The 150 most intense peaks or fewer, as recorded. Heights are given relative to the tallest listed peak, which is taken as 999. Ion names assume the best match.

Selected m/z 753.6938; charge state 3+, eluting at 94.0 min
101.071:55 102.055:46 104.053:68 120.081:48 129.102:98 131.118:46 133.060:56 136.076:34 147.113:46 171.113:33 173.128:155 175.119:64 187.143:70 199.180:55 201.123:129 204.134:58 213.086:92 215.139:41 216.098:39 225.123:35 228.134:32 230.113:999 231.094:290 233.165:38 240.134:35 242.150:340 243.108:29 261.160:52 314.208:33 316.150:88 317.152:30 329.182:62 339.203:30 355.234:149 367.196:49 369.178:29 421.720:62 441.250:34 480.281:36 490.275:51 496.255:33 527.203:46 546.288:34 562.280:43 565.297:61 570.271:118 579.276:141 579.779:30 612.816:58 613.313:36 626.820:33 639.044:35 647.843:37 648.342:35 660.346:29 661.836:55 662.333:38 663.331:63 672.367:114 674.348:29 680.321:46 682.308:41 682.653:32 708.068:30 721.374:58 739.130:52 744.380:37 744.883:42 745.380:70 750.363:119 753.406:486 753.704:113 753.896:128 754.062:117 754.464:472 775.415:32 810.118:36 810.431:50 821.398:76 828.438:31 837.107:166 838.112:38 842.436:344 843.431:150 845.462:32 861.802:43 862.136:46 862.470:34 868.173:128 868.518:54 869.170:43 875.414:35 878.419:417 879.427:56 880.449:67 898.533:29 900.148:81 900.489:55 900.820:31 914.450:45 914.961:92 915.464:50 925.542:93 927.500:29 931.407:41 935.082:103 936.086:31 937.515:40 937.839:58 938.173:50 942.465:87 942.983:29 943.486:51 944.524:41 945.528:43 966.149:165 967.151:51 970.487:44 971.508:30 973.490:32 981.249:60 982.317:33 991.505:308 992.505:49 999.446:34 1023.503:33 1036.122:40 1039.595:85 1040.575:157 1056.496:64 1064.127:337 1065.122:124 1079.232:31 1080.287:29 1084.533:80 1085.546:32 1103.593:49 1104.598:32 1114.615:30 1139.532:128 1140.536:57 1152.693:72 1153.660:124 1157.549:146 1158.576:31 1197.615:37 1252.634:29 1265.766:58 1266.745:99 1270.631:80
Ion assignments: y1 at 175.12, y4 at 546.29, y5 at 674.35, y6 at 745.38, y7 at 842.44, y7++ at 421.72, y8 at 970.49, y9 at 1084.53, y10 at 1197.62, y12++ at 721.37, b2 at 231.09, b8 at 931.41, y18-H2O++ at 1056.50, b2-H2O at 213.09, b5-H2O at 527.20, b10-H2O at 1157.55, a1 at 102.06, Imm-Q at 101.07, Imm-M at 104.05
Putative IDs:
1. ETENALC[Carbamidomethyl]LMLNQPAQEIER (confidence 0.99)
Chemical formula: C93H155N27O34S2; Calculated monoisotopic mass: 2258.0671 Da; Precursor error: -3.3 ppm; Matched intensity: 13%; Bond coverage: 11 of 18; Measured neutral mass: 2258.060 Da; Residues whose order the peaks leave open: E1-T2, E3-C7, E16-E18

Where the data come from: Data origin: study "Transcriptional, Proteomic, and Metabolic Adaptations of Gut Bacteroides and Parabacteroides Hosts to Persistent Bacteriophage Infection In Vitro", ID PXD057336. Proteolysis was carried out with trypsin. How were the spectra acquired? On Orbitrap Exploris 480, using HCD.